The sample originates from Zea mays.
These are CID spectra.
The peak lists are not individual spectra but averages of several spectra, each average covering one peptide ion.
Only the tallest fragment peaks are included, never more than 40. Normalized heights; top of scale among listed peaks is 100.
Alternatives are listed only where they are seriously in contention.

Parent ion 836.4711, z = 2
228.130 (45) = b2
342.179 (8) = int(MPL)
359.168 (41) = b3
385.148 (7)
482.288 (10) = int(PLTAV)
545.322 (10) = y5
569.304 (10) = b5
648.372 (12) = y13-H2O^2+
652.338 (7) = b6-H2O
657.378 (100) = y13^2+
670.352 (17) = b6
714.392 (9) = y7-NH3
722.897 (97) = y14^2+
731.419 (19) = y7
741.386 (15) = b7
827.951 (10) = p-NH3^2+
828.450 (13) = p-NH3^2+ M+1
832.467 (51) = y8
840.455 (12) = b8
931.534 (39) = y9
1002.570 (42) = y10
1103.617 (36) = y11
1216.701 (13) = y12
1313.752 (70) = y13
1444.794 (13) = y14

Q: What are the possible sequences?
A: {"VQMPLTAVTSVIDGLK": "99%"}

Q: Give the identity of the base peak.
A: m/z 657.378 is due to y13^2+, that is, the last 13 residues (PLTAVTSVIDGLK), charge 2+.

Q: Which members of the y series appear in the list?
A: y5, y7, y8, y9, y10, y11, y12, y13 and y14.

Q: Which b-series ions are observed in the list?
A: b2, b3, b5, b6, b7 and b8.

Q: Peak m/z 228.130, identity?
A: What appears at m/z 228.130 is b2, namely the first 2 residues (VQ), charge 1+.